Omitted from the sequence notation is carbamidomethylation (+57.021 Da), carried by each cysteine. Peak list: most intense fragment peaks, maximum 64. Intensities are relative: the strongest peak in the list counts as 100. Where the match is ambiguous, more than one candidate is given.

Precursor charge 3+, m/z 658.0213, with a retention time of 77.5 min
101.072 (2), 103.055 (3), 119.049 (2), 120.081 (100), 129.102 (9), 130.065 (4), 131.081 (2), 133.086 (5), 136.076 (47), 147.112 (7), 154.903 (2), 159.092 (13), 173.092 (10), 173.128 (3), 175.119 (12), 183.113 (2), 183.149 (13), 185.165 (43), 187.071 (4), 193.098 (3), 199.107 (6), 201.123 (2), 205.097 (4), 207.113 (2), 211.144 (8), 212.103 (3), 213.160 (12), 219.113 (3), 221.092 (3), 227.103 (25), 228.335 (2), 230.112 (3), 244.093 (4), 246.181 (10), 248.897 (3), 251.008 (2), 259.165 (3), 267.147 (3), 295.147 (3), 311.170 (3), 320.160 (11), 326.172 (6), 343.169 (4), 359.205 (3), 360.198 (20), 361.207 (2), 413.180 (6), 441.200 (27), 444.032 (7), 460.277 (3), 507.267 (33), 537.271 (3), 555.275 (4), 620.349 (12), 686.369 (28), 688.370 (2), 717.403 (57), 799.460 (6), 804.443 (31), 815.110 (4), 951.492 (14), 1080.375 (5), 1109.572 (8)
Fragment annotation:
147.112 → y1
246.181 → y2
361.207 → y3
460.277 → y4
686.369 → y6
799.460 → y7
230.112 → b2
555.275 → b5
129.102 → y1-H2O
212.103 → b2-H2O
311.170 → b3-H2O
537.271 → b5-H2O
101.072 → a1
136.076 → immonium Y
159.092 → immonium W
Peptide call: QTVPEWIGYVIPEVDVK, almost certain
Molecular formula: C93H142N20O27 | Calculated monoisotopic mass: 1971.0353 Da | Matched intensity: 21% | Backbone bonds with an ion: 8 of 16 | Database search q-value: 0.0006 | Protein match: AMP-binding enzyme (FUT82_16200, A0A0B7GZZ9) | Location: 350-366 | Precursor neutral mass: 1971.042 Da | Order not shown by the fragments: Q1-T2, V3-E5, W6-V10, P12-E13
Likely interfering peptide: IVTAFFGEGTFSPLFGQR/3 at m/z 658.68, with y1 175.119, b2 213.160, y3 360.198, y4 507.267, y5 620.349, y6 717.403, y10 1109.572

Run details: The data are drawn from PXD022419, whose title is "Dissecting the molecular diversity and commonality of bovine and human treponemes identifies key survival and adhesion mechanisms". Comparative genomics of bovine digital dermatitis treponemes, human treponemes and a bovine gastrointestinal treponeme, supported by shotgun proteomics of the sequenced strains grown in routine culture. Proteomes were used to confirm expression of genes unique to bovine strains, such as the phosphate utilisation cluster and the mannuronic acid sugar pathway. Sample conditions: material: cell pellet. Enzyme used for proteolysis: trypsin. Data were collected on Q Exactive.